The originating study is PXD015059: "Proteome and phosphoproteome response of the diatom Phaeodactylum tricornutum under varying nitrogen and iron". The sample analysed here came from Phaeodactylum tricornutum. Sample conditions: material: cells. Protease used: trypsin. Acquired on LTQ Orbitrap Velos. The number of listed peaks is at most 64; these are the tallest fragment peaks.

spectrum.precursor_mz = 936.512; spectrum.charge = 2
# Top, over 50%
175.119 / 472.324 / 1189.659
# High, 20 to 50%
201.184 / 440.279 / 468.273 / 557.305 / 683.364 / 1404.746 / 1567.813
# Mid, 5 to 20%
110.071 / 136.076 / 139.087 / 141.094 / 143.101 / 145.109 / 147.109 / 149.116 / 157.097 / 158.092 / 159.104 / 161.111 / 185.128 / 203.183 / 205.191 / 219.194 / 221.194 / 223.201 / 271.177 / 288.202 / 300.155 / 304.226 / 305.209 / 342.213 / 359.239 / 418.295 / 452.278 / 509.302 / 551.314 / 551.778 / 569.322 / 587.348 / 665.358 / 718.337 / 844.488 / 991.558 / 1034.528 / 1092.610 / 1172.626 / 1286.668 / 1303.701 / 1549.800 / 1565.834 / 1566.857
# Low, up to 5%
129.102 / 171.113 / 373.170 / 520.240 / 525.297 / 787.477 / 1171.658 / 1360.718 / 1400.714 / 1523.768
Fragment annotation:
mz,ion
136.076,Imm-Y
158.092,y1-NH3
175.119,y1
185.128,internal LA
271.177,y2-NH3
288.202,y2
300.155,internal DLA
342.213,y3-NH3
359.239,y3
373.170,internal GSLD
440.279,a1
468.273,b1
472.324,y4
551.314,b2-H2O
569.322,b2
587.348,y5
665.358,b3-H2O
683.364,b3
787.477,y7
844.488,y8
991.558,y9
1092.610,y10
1171.658,y11-H2O
1172.626,y11-NH3
1189.659,y11
1286.668,y12-NH3
1303.701,y12
1400.714,b10
1404.746,y13
1567.813,b12-NH3
Sequence: (itraq8)-YTNPTFGSLDLAIR
Certainty: 0.99
Formula: C78[13C]7H134N21[15N]O25; Theoretical neutral mass: 1871.0096 Da; Share of listed intensity explained: 64%; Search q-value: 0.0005; Protein: RRM domain-containing protein (PHATRDRAFT_42754, B7FPE9); Organism: Phaeodactylum tricornutum; Precursor neutral mass: 1871.009 Da